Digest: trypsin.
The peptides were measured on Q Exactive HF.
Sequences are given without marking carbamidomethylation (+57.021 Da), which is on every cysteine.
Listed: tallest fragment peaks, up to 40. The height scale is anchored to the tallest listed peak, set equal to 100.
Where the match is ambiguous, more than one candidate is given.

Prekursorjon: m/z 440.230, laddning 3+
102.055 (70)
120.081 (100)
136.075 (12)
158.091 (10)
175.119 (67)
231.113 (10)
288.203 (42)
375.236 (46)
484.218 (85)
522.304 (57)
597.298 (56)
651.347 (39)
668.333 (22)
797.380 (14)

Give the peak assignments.
y1+ +R 175.119 | y2+ +L 288.203 | y3+ +S 375.236 | y4+ +F 522.304 | y5+ +E 651.347 | b4+ 484.218 | b5+ +L 597.298 | b6+ +A 668.333 | b7+ +E 797.380 | y1-NH3+ 158.091 | imm E 102.055 | imm F 120.081

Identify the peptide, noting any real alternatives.
DRPDLAEFSLR (99%)